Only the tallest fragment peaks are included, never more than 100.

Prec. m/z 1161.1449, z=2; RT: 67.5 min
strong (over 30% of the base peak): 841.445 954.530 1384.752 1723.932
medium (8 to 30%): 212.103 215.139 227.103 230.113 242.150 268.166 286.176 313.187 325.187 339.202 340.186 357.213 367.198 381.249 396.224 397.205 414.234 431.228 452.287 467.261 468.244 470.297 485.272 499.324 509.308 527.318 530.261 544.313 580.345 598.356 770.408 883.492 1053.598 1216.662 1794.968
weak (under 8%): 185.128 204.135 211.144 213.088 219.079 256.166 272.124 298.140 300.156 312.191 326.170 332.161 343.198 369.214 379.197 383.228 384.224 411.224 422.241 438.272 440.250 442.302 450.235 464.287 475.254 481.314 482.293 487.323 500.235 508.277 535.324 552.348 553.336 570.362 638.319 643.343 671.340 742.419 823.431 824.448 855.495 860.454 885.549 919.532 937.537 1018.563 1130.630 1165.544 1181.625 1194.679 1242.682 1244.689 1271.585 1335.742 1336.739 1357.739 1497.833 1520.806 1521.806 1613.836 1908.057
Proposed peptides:
1) ALQTLAPEIPAYVLPTLYYGK, almost certain, 99%
Calculated mass: 2320.2719 Da
Precursor error: +1.5 ppm
Explained intensity: 73%
Species: Synechocystis sp.
Precursor neutral mass: 2320.275 Da
Order not fixed by the main ion series: A1-L2, P7-E8, P10-A11, P15-T16, G20-K21
Matched peaks: y(2) = 204.135, y(3) = 367.198, y(4) = 530.261, y(5) = 643.343, y(7) = 841.445, y(8) = 954.530, y(9) = 1053.598, y(10) = 1216.662, y(12) = 1384.752, y(13) = 1497.833, y(15) = 1723.932, y(16) = 1794.968, y(17) = 1908.057, b(2) = 185.128, b(3) = 313.187, b(4) = 414.234, b(5) = 527.318, b(6) = 598.356, b(8) = 824.448, b(9) = 937.537, y(7)-H2O = 823.431, b(4)-H2O = 396.224, b(4)-NH3 = 397.205, b(5)-H2O = 509.308, b(6)-H2O = 580.345, b(9)-H2O = 919.532, a(5) = 499.324, a(6) = 570.362, internal-IP = 211.144, internal-QT-H2O = 212.103, internal-TL = 215.139, internal-PE = 227.103, internal-QT = 230.113, internal-LQ = 242.150, internal-TLA-H2O = 268.166, internal-TLA = 286.176, internal-APE = 298.140, internal-LPT = 312.191, internal-LQT-H2O = 325.187, internal-PAY = 332.161, internal-PEI = 340.186, internal-LQT = 343.198, internal-TLAP = 383.228, internal-LAPE = 411.224, internal-PAYV = 431.228, internal-PTLY = 475.254, internal-PEIPA = 508.277, internal-PAYVL = 544.313, internal-PTLYY = 638.319, internal-PEIPAY = 671.340

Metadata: Species: Synechocystis sp. PCC 6803 substr. GT-I. The sample: strain: PCC 6803 substrain GT-I; material: cells; medium: BG-11; setting: turbidostat photobioreactor, artificial day-night light regime, 7% CO2. Peptides were generated by digestion with trypsin. Instrument and fragmentation method: Q Exactive HF, HCD.